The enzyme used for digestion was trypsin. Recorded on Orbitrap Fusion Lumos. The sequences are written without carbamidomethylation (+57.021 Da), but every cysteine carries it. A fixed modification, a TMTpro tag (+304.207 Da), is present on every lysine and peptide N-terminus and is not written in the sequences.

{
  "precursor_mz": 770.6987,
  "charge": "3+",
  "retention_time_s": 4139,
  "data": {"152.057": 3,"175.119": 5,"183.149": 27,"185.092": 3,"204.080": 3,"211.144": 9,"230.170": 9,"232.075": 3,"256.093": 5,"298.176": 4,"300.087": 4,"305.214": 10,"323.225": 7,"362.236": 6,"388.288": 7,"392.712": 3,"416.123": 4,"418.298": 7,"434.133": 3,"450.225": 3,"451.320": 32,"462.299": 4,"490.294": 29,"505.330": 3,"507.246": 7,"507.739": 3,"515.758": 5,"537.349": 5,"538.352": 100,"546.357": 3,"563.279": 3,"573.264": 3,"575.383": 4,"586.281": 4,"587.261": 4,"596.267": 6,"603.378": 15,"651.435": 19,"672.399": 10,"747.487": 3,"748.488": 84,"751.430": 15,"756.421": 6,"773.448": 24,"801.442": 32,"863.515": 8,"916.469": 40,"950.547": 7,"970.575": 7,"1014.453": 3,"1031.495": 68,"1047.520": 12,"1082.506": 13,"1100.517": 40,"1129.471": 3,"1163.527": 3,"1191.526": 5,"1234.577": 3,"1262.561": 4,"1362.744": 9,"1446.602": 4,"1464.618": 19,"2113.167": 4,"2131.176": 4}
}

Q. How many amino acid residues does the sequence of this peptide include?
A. 15 amino acid residues.

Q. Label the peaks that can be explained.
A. int PI-CO at 183.149 | int CA-CO at 204.080 | int PI at 211.144 | int CA at 232.075 | int PIS at 298.176 | intact tag at 305.214 | b1 at 362.236 | int DCAS at 434.133 | y1 at 451.320 | a2 at 462.299 | b2 at 490.294 | y2 at 538.352 | a3 at 575.383 | b3 at 603.378 | y3 at 651.435 | b4-H3PO4 at 672.399 | y4 at 748.488 | b5-H3PO4 at 801.442 | y5 at 863.515 | b6-H3PO4 at 916.469 | y6 at 950.547 | b6 at 1014.453 | b7-H3PO4 at 1031.495 | b7 at 1129.471 | b8-H3PO4 at 1191.526 | b9-H3PO4 at 1262.561 | b11-H3PO4 at 1464.618

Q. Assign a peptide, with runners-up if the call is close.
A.
#1 GQIS[+79.9663]EDDCASDPISK (secure)

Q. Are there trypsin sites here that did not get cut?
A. No site was missed.